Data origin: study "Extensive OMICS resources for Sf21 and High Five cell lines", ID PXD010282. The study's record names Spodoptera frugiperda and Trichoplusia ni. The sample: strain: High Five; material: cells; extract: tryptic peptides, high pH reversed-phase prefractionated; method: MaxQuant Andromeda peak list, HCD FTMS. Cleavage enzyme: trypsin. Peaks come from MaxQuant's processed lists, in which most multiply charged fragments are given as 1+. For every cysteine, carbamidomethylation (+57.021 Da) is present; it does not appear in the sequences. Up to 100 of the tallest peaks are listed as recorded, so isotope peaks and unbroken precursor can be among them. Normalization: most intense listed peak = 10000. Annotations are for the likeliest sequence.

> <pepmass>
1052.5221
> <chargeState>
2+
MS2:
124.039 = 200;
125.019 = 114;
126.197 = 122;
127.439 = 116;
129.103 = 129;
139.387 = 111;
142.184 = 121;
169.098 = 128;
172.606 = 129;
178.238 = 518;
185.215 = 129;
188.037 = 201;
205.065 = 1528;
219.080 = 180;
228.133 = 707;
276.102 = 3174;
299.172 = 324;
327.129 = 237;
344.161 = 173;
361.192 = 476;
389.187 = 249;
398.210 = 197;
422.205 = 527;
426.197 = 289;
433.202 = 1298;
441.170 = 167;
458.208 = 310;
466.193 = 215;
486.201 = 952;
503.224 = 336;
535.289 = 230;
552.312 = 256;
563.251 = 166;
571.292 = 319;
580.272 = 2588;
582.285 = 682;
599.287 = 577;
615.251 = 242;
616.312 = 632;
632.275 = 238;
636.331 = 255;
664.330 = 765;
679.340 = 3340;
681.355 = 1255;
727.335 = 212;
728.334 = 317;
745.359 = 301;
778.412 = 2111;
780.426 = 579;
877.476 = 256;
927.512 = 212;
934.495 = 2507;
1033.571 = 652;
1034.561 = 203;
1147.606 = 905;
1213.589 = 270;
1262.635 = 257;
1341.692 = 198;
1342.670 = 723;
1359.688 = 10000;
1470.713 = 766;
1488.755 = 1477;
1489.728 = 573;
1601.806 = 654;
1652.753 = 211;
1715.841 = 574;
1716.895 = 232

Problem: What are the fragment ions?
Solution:
433.202 → y4
580.272 → y5
679.340 → y6
778.412 → y7
877.476 → y8
934.495 → y9
1033.571 → y10
1147.606 → y11
1262.635 → y12
1359.688 → y13
1488.755 → y14
1601.806 → y15
1715.841 → y16
205.065 → b2
276.102 → b3
389.187 → b4
503.224 → b5
616.312 → b6
745.359 → b7
129.103 → y1-18
563.251 → y5-17
1341.692 → y13-18
1342.670 → y13-17
1470.713 → y14-18
486.201 → b5-17
552.312 → b6-64
599.287 → b6-17
681.355 → b7-64
727.335 → b7-18
728.334 → b7-17
361.192 → a4
219.080 → int(M(+15.99)A)
228.133 → int(LN)
299.172 → int(ALN)
327.129 → int(PDN)
426.197 → int(PDNV)
582.285 → int(PDNVGV)

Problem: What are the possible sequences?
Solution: GM(+15.99)ALNLEPDNVGVVVFGNDK (prob. 99%)

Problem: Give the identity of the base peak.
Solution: The signal at m/z 1359.688 corresponds to y13, namely the last 13 residues (PDNVGVVVFGNDK), charge 1+.